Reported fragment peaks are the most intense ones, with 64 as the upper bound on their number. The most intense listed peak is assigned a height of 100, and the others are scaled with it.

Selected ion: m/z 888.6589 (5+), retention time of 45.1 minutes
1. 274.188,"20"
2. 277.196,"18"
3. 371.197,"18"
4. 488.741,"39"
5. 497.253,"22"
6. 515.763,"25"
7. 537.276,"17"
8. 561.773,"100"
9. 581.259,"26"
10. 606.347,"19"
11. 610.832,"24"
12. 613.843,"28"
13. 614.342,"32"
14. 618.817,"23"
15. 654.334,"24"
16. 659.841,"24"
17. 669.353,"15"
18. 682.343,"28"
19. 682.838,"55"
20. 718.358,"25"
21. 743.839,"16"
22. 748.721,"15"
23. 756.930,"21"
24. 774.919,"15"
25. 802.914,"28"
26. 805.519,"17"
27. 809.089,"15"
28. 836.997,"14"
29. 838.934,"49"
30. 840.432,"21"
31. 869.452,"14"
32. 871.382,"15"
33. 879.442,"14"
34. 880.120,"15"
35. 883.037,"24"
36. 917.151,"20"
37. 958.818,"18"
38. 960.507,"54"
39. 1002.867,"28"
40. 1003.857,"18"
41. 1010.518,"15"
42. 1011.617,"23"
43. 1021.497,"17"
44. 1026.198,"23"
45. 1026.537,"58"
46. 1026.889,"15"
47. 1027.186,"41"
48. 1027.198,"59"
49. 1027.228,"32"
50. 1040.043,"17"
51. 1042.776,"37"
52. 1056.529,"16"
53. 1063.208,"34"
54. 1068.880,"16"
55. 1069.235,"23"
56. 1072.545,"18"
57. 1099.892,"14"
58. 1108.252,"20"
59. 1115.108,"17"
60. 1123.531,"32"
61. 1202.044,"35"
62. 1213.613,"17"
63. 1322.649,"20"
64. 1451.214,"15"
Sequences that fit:
#1 KLHDEEIQELQAQIQEQHVQIDMDVSKPDLTAALRDVR (60%)
Ions assigned:
1. 274.188,"20" (y2)
2. 277.196,"18" (?)
3. 371.197,"18" (y3-H2O)
4. 488.741,"39" (b8-NH3++)
5. 497.253,"22" (b8++)
6. 515.763,"25" (?)
7. 537.276,"17" (?)
8. 561.773,"100" (b9++)
9. 581.259,"26" (?)
10. 606.347,"19" (?)
11. 610.832,"24" (?)
12. 613.843,"28" (y11++)
13. 614.342,"32" (y11++ isotope)
14. 618.817,"23" (?)
15. 654.334,"24" (?)
16. 659.841,"24" (?)
17. 669.353,"15" (?)
18. 682.343,"28" (b11++)
19. 682.838,"55" (?)
20. 718.358,"25" (?)
21. 743.839,"16" (?)
22. 748.721,"15" (?)
23. 756.930,"21" (?)
24. 774.919,"15" (?)
25. 802.914,"28" (?)
26. 805.519,"17" (?)
27. 809.089,"15" (b20+++)
28. 836.997,"14" (?)
29. 838.934,"49" (?)
30. 840.432,"21" (?)
31. 869.452,"14" (?)
32. 871.382,"15" (?)
33. 879.442,"14" (y23+++)
34. 880.120,"15" (?)
35. 883.037,"24" (?)
36. 917.151,"20" (?)
37. 958.818,"18" (?)
38. 960.507,"54" (?)
39. 1002.867,"28" (?)
40. 1003.857,"18" (?)
41. 1010.518,"15" (?)
42. 1011.617,"23" (?)
43. 1021.497,"17" (?)
44. 1026.198,"23" (y27+++)
45. 1026.537,"58" (y27+++ isotope)
46. 1026.889,"15" (?)
47. 1027.186,"41" (?)
48. 1027.198,"59" (?)
49. 1027.228,"32" (?)
50. 1040.043,"17" (?)
51. 1042.776,"37" (?)
52. 1056.529,"16" (?)
53. 1063.208,"34" (?)
54. 1068.880,"16" (y28+++)
55. 1069.235,"23" (?)
56. 1072.545,"18" (?)
57. 1099.892,"14" (?)
58. 1108.252,"20" (?)
59. 1115.108,"17" (?)
60. 1123.531,"32" (?)
61. 1202.044,"35" (?)
62. 1213.613,"17" (?)
63. 1322.649,"20" (?)
64. 1451.214,"15" (?)

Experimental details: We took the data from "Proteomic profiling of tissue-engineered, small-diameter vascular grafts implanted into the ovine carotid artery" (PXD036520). Source species: Ovis aries. The peptides result from digestion with trypsin. Instrument of acquisition: timsTOF Pro.